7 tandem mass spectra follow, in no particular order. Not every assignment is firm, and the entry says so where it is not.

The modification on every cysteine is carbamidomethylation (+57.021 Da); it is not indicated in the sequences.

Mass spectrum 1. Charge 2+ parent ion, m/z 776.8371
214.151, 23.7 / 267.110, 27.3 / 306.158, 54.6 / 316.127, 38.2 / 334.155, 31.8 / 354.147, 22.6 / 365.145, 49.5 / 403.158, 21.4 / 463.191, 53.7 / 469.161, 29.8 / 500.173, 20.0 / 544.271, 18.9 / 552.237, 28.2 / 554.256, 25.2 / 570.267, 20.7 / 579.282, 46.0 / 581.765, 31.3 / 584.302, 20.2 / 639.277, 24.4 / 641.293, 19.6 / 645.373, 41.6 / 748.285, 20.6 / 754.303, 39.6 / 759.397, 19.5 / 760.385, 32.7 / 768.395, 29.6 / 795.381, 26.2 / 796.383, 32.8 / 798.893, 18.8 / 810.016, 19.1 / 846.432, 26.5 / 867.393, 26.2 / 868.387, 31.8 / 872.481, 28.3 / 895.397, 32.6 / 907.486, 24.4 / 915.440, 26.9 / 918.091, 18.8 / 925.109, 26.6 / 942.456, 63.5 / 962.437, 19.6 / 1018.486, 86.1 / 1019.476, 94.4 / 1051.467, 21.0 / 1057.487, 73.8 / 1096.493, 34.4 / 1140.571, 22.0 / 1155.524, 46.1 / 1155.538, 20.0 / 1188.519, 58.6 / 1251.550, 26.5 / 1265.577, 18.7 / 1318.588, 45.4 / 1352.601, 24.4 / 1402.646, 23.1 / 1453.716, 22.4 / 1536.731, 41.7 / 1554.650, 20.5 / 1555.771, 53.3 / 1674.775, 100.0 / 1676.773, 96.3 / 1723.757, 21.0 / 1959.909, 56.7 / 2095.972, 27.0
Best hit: SNYMDFSEDGFLK [probable, 85%]
Peak annotations:
214.151, 23.7 = ? / 267.110, 27.3 = ? / 306.158, 54.6 = ? / 316.127, 38.2 = ? / 334.155, 31.8 = ? / 354.147, 22.6 = ? / 365.145, 49.5 = b3 / 403.158, 21.4 = ? / 463.191, 53.7 = ? / 469.161, 29.8 = ? / 500.173, 20.0 = ? / 544.271, 18.9 = ? / 552.237, 28.2 = ? / 554.256, 25.2 = ? / 570.267, 20.7 = ? / 579.282, 46.0 = ? / 581.765, 31.3 = ? / 584.302, 20.2 = ? / 639.277, 24.4 = ? / 641.293, 19.6 = ? / 645.373, 41.6 = ? / 748.285, 20.6 = ? / 754.303, 39.6 = ? / 759.397, 19.5 = ? / 760.385, 32.7 = ? / 768.395, 29.6 = ? / 795.381, 26.2 = y7 / 796.383, 32.8 = ? / 798.893, 18.8 = ? / 810.016, 19.1 = ? / 846.432, 26.5 = ? / 867.393, 26.2 = ? / 868.387, 31.8 = ? / 872.481, 28.3 = ? / 895.397, 32.6 = ? / 907.486, 24.4 = ? / 915.440, 26.9 = ? / 918.091, 18.8 = ? / 925.109, 26.6 = ? / 942.456, 63.5 = y8 / 962.437, 19.6 = ? / 1018.486, 86.1 = ? / 1019.476, 94.4 = ? / 1051.467, 21.0 = ? / 1057.487, 73.8 = y9 / 1096.493, 34.4 = ? / 1140.571, 22.0 = ? / 1155.524, 46.1 = ? / 1155.538, 20.0 = ? / 1188.519, 58.6 = y10 / 1251.550, 26.5 = ? / 1265.577, 18.7 = ? / 1318.588, 45.4 = ? / 1352.601, 24.4 = ? / 1402.646, 23.1 = ? / 1453.716, 22.4 = ? / 1536.731, 41.7 = ? / 1554.650, 20.5 = ? / 1555.771, 53.3 = ? / 1674.775, 100.0 = ? / 1676.773, 96.3 = ? / 1723.757, 21.0 = ? / 1959.909, 56.7 = ? / 2095.972, 27.0 = ?

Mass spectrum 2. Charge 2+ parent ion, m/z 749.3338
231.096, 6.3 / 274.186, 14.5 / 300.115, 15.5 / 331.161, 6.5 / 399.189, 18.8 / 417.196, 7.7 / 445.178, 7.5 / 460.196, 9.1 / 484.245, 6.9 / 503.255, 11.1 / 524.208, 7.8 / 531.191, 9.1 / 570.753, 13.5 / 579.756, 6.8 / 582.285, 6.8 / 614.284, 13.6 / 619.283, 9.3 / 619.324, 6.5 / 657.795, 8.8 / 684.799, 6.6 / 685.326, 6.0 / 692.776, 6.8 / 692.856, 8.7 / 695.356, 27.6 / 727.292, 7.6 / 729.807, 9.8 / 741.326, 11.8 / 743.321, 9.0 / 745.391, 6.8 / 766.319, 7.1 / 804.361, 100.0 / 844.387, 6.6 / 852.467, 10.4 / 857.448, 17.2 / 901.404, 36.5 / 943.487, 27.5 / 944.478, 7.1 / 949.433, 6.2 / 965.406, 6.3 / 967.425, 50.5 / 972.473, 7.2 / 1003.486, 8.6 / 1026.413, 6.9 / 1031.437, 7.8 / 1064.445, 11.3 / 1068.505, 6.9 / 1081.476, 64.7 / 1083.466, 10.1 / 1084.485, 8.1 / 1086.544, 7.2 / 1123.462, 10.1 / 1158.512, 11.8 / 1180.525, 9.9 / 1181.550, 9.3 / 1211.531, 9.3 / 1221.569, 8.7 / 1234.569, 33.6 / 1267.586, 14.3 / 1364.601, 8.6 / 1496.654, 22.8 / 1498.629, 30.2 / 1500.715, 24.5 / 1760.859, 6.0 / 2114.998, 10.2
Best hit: TESVNYWDNDVR [confident, 99%]
Peak annotations:
231.096, 6.3 = b2 / 274.186, 14.5 = y2 / 300.115, 15.5 = b3-H2O / 331.161, 6.5 = ? / 399.189, 18.8 = b4-H2O / 417.196, 7.7 = b4 / 445.178, 7.5 = ? / 460.196, 9.1 = ? / 484.245, 6.9 = ? / 503.255, 11.1 = y4 / 524.208, 7.8 = ? / 531.191, 9.1 = ? / 570.753, 13.5 = ? / 579.756, 6.8 = ? / 582.285, 6.8 = ? / 614.284, 13.6 = ? / 619.283, 9.3 = ? / 619.324, 6.5 = ? / 657.795, 8.8 = ? / 684.799, 6.6 = ? / 685.326, 6.0 = ? / 692.776, 6.8 = ? / 692.856, 8.7 = ? / 695.356, 27.6 = ? / 727.292, 7.6 = ? / 729.807, 9.8 = ? / 741.326, 11.8 = ? / 743.321, 9.0 = ? / 745.391, 6.8 = ? / 766.319, 7.1 = ? / 804.361, 100.0 = y6 / 844.387, 6.6 = ? / 852.467, 10.4 = ? / 857.448, 17.2 = ? / 901.404, 36.5 = ? / 943.487, 27.5 = ? / 944.478, 7.1 = ? / 949.433, 6.2 = ? / 965.406, 6.3 = ? / 967.425, 50.5 = y7 / 972.473, 7.2 = ? / 1003.486, 8.6 = ? / 1026.413, 6.9 = ? / 1031.437, 7.8 = ? / 1064.445, 11.3 = y8-NH3 / 1068.505, 6.9 = ? / 1081.476, 64.7 = y8 / 1083.466, 10.1 = ? / 1084.485, 8.1 = ? / 1086.544, 7.2 = ? / 1123.462, 10.1 = ? / 1158.512, 11.8 = ? / 1180.525, 9.9 = y9 / 1181.550, 9.3 = ? / 1211.531, 9.3 = ? / 1221.569, 8.7 = ? / 1234.569, 33.6 = ? / 1267.586, 14.3 = ? / 1364.601, 8.6 = ? / 1496.654, 22.8 = ? / 1498.629, 30.2 = ? / 1500.715, 24.5 = ? / 1760.859, 6.0 = ? / 2114.998, 10.2 = ?

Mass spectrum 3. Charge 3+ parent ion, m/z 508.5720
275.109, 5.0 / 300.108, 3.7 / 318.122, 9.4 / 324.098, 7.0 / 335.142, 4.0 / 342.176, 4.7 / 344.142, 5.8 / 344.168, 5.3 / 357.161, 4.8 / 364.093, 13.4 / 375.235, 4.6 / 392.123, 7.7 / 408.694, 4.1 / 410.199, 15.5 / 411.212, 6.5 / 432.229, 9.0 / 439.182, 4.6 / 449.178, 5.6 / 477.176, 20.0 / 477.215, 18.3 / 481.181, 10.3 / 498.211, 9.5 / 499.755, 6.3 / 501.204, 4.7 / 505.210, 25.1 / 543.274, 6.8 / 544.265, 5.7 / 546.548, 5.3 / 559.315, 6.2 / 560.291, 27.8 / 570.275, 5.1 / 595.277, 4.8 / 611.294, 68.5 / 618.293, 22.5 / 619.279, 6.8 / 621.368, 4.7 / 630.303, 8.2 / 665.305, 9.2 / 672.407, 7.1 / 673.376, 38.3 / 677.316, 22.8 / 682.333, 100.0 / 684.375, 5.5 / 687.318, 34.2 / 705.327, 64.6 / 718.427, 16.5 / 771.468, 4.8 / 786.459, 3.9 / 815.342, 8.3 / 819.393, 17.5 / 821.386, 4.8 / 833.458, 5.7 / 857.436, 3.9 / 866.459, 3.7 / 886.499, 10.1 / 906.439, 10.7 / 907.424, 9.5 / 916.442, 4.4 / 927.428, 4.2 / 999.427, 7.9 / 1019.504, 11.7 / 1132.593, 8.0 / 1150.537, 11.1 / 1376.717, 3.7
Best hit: M(ox)D(-h2o)FILSHALYCR [probable, 90%]
Peak annotations:
275.109, 5.0 = ? / 300.108, 3.7 = ? / 318.122, 9.4 = y2-NH3 / 324.098, 7.0 = internal-YC / 335.142, 4.0 = ? / 342.176, 4.7 = ? / 344.142, 5.8 = ? / 344.168, 5.3 = ? / 357.161, 4.8 = ? / 364.093, 13.4 = ? / 375.235, 4.6 = ? / 392.123, 7.7 = b3 / 408.694, 4.1 = ? / 410.199, 15.5 = y6 2+ / 411.212, 6.5 = ? / 432.229, 9.0 = ? / 439.182, 4.6 = ? / 449.178, 5.6 = ? / 477.176, 20.0 = ? / 477.215, 18.3 = a4 / 481.181, 10.3 = y3-NH3 / 498.211, 9.5 = y3 / 499.755, 6.3 = ? / 501.204, 4.7 = ? / 505.210, 25.1 = b4 / 543.274, 6.8 = ? / 544.265, 5.7 = ? / 546.548, 5.3 = ? / 559.315, 6.2 = ? / 560.291, 27.8 = ? / 570.275, 5.1 = ? / 595.277, 4.8 = ? / 611.294, 68.5 = y4 / 618.293, 22.5 = b5 / 619.279, 6.8 = ? / 621.368, 4.7 = ? / 630.303, 8.2 = ? / 665.305, 9.2 = y5-NH3 / 672.407, 7.1 = ? / 673.376, 38.3 = ? / 677.316, 22.8 = ? / 682.333, 100.0 = y5 / 684.375, 5.5 = ? / 687.318, 34.2 = b6-H2O / 705.327, 64.6 = b6 / 718.427, 16.5 = ? / 771.468, 4.8 = ? / 786.459, 3.9 = ? / 815.342, 8.3 = ? / 819.393, 17.5 = y6 / 821.386, 4.8 = ? / 833.458, 5.7 = ? / 857.436, 3.9 = ? / 866.459, 3.7 = ? / 886.499, 10.1 = ? / 906.439, 10.7 = ? / 907.424, 9.5 = ? / 916.442, 4.4 = ? / 927.428, 4.2 = ? / 999.427, 7.9 = ? / 1019.504, 11.7 = y8 / 1132.593, 8.0 = y9 / 1150.537, 11.1 = ? / 1376.717, 3.7 = ?

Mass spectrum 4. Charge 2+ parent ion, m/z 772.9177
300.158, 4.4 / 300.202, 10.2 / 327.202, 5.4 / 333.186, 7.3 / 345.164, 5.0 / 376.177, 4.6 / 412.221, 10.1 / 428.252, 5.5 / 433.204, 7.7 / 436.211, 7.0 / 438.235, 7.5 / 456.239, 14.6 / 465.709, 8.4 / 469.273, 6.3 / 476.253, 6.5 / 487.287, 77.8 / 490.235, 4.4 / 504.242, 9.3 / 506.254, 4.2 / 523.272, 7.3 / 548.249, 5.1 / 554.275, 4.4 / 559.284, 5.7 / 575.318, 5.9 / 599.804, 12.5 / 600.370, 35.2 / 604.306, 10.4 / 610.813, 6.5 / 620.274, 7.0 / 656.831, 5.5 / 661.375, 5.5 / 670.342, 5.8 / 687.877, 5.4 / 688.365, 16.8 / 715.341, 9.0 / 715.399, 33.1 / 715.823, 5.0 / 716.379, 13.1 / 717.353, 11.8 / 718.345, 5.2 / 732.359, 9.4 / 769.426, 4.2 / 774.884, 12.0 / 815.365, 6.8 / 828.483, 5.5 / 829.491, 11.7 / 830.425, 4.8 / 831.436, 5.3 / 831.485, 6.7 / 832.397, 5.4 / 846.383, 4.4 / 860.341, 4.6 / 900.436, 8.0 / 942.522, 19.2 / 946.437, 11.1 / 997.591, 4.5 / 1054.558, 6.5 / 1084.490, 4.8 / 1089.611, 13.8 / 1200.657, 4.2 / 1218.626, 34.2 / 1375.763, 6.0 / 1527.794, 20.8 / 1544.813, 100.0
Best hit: LGGVEFNIDLPN(deam)KK [probable, 90%]
Peak annotations:
300.158, 4.4 = ? / 300.202, 10.2 = ? / 327.202, 5.4 = b4 / 333.186, 7.3 = ? / 345.164, 5.0 = ? / 376.177, 4.6 = ? / 412.221, 10.1 = ? / 428.252, 5.5 = a5 / 433.204, 7.7 = ? / 436.211, 7.0 = ? / 438.235, 7.5 = b5-H2O / 456.239, 14.6 = b5 / 465.709, 8.4 = ? / 469.273, 6.3 = y4-H2O / 476.253, 6.5 = ? / 487.287, 77.8 = y4 / 490.235, 4.4 = ? / 504.242, 9.3 = internal-EFNI / 506.254, 4.2 = ? / 523.272, 7.3 = ? / 548.249, 5.1 = ? / 554.275, 4.4 = ? / 559.284, 5.7 = ? / 575.318, 5.9 = ? / 599.804, 12.5 = ? / 600.370, 35.2 = y5 / 604.306, 10.4 = ? / 610.813, 6.5 = ? / 620.274, 7.0 = ? / 656.831, 5.5 = ? / 661.375, 5.5 = ? / 670.342, 5.8 = ? / 687.877, 5.4 = y12 2+ / 688.365, 16.8 = ? / 715.341, 9.0 = ? / 715.399, 33.1 = y6 / 715.823, 5.0 = ? / 716.379, 13.1 = y13 2+ / 717.353, 11.8 = b7 / 718.345, 5.2 = ? / 732.359, 9.4 = ? / 769.426, 4.2 = ? / 774.884, 12.0 = ? / 815.365, 6.8 = ? / 828.483, 5.5 = y7 / 829.491, 11.7 = ? / 830.425, 4.8 = b8 / 831.436, 5.3 = ? / 831.485, 6.7 = ? / 832.397, 5.4 = ? / 846.383, 4.4 = ? / 860.341, 4.6 = ? / 900.436, 8.0 = ? / 942.522, 19.2 = y8 / 946.437, 11.1 = ? / 997.591, 4.5 = ? / 1054.558, 6.5 = ? / 1084.490, 4.8 = ? / 1089.611, 13.8 = y9 / 1200.657, 4.2 = ? / 1218.626, 34.2 = y10 / 1375.763, 6.0 = ? / 1527.794, 20.8 = ? / 1544.813, 100.0 = ?

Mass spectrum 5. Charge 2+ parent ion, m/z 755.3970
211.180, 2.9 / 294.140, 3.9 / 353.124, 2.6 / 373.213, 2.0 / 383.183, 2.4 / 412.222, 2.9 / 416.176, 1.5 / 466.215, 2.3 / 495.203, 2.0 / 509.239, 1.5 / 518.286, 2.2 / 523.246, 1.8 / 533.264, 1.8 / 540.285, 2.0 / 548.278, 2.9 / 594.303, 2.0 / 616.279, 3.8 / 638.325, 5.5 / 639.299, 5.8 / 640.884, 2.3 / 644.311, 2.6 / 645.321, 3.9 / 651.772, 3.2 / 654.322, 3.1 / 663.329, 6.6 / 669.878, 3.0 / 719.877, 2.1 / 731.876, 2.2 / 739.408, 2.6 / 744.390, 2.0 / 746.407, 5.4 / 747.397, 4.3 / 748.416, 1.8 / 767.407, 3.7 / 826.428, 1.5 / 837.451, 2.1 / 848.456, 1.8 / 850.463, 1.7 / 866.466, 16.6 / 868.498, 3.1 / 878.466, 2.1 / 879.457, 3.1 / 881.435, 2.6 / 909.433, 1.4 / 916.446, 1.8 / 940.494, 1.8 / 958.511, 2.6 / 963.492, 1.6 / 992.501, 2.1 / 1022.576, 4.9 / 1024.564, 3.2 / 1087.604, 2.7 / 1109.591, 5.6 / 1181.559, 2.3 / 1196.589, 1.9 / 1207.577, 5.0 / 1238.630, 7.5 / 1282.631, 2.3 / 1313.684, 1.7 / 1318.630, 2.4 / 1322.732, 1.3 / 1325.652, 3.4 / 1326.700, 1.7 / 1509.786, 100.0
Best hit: no peptide assigned

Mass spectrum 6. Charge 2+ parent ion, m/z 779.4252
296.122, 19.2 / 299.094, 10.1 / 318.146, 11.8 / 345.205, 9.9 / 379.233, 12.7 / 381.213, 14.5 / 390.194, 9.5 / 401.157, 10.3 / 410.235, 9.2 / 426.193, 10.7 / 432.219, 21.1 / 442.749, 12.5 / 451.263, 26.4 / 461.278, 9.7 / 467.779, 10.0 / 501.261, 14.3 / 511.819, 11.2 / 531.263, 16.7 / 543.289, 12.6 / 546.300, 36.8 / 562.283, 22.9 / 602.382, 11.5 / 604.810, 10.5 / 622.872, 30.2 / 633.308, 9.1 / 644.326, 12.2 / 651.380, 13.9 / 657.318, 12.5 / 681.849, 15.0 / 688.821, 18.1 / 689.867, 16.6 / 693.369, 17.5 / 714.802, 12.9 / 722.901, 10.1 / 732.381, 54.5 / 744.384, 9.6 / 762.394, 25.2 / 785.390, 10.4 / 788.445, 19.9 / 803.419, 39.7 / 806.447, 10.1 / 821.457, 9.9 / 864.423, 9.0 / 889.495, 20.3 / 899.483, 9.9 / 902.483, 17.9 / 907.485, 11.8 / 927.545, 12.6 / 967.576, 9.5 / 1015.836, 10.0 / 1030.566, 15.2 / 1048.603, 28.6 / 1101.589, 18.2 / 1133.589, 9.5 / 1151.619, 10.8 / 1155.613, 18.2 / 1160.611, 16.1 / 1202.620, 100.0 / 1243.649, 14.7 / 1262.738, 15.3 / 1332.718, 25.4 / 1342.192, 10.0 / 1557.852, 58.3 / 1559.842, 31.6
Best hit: NLKPPTHLFLTNY [probable, 95%]
Peak annotations:
296.122, 19.2 = y2 / 299.094, 10.1 = ? / 318.146, 11.8 = ? / 345.205, 9.9 = ? / 379.233, 12.7 = ? / 381.213, 14.5 = ? / 390.194, 9.5 = ? / 401.157, 10.3 = ? / 410.235, 9.2 = ? / 426.193, 10.7 = ? / 432.219, 21.1 = ? / 442.749, 12.5 = b8-NH3 2+ / 451.263, 26.4 = b8 2+ / 461.278, 9.7 = ? / 467.779, 10.0 = ? / 501.261, 14.3 = ? / 511.819, 11.2 = ? / 531.263, 16.7 = ? / 543.289, 12.6 = ? / 546.300, 36.8 = internal-PPTHL / 562.283, 22.9 = ? / 602.382, 11.5 = ? / 604.810, 10.5 = ? / 622.872, 30.2 = b11-H2O 2+ / 633.308, 9.1 = ? / 644.326, 12.2 = ? / 651.380, 13.9 = b6 / 657.318, 12.5 = y5 / 681.849, 15.0 = ? / 688.821, 18.1 = ? / 689.867, 16.6 = ? / 693.369, 17.5 = internal-PPTHLF / 714.802, 12.9 = ? / 722.901, 10.1 = ? / 732.381, 54.5 = ? / 744.384, 9.6 = ? / 762.394, 25.2 = ? / 785.390, 10.4 = ? / 788.445, 19.9 = b7 / 803.419, 39.7 = ? / 806.447, 10.1 = ? / 821.457, 9.9 = ? / 864.423, 9.0 = ? / 889.495, 20.3 = ? / 899.483, 9.9 = ? / 902.483, 17.9 = ? / 907.485, 11.8 = y7 / 927.545, 12.6 = ? / 967.576, 9.5 = ? / 1015.836, 10.0 = ? / 1030.566, 15.2 = b9-H2O / 1048.603, 28.6 = b9 / 1101.589, 18.2 = ? / 1133.589, 9.5 = ? / 1151.619, 10.8 = ? / 1155.613, 18.2 = ? / 1160.611, 16.1 = ? / 1202.620, 100.0 = y10 / 1243.649, 14.7 = ? / 1262.738, 15.3 = b11 / 1332.718, 25.4 = ? / 1342.192, 10.0 = ? / 1557.852, 58.3 = prec / 1559.842, 31.6 = ?

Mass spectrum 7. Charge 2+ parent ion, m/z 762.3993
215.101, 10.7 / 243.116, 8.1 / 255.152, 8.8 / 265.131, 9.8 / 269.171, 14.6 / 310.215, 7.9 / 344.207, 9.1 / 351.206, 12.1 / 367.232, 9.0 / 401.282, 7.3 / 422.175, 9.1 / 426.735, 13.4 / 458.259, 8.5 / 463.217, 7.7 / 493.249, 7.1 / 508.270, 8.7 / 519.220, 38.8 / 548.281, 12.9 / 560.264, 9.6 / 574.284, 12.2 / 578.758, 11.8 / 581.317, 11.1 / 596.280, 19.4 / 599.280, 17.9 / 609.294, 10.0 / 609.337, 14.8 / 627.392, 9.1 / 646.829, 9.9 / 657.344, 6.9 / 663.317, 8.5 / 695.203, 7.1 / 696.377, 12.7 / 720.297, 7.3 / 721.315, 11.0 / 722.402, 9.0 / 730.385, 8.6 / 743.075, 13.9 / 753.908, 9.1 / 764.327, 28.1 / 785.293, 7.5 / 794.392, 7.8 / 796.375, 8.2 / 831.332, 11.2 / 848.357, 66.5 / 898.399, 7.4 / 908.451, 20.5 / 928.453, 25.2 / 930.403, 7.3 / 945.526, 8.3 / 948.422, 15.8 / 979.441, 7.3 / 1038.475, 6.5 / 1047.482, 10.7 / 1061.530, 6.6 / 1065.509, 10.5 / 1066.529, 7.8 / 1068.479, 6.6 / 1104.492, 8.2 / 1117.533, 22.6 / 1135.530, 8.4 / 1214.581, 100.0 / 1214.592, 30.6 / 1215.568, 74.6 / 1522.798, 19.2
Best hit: (+26)-AIVPGIVQNSPDCK [unlikely, 35%]
Peak annotations:
215.101, 10.7 = ? / 243.116, 8.1 = ? / 255.152, 8.8 = ? / 265.131, 9.8 = ? / 269.171, 14.6 = ? / 310.215, 7.9 = b3 / 344.207, 9.1 = ? / 351.206, 12.1 = ? / 367.232, 9.0 = internal-IVPG / 401.282, 7.3 = ? / 422.175, 9.1 = y3 / 426.735, 13.4 = ? / 458.259, 8.5 = ? / 463.217, 7.7 = ? / 493.249, 7.1 = ? / 508.270, 8.7 = ? / 519.220, 38.8 = y4 / 548.281, 12.9 = ? / 560.264, 9.6 = ? / 574.284, 12.2 = ? / 578.758, 11.8 = ? / 581.317, 11.1 = ? / 596.280, 19.4 = ? / 599.280, 17.9 = y11-NH3 2+ / 609.294, 10.0 = ? / 609.337, 14.8 = internal-PGIVQN / 627.392, 9.1 = ? / 646.829, 9.9 = ? / 657.344, 6.9 = ? / 663.317, 8.5 = ? / 695.203, 7.1 = ? / 696.377, 12.7 = ? / 720.297, 7.3 = y6 / 721.315, 11.0 = ? / 722.402, 9.0 = ? / 730.385, 8.6 = ? / 743.075, 13.9 = ? / 753.908, 9.1 = ? / 764.327, 28.1 = ? / 785.293, 7.5 = ? / 794.392, 7.8 = ? / 796.375, 8.2 = ? / 831.332, 11.2 = y7-NH3 / 848.357, 66.5 = y7 / 898.399, 7.4 = ? / 908.451, 20.5 = ? / 928.453, 25.2 = ? / 930.403, 7.3 = y8-NH3 / 945.526, 8.3 = ? / 948.422, 15.8 = ? / 979.441, 7.3 = ? / 1038.475, 6.5 = ? / 1047.482, 10.7 = ? / 1061.530, 6.6 = ? / 1065.509, 10.5 = ? / 1066.529, 7.8 = ? / 1068.479, 6.6 = ? / 1104.492, 8.2 = ? / 1117.533, 22.6 = y10 / 1135.530, 8.4 = ? / 1214.581, 100.0 = y11 / 1214.592, 30.6 = ? / 1215.568, 74.6 = ? / 1522.798, 19.2 = ?

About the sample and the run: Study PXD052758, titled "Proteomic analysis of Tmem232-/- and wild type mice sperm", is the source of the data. Origin (species): Mus musculus. Protease for the digest: trypsin. Data were collected on timsTOF Pro. Where isotope peaks gave a fragment's charge, it was converted to its singly charged m/z.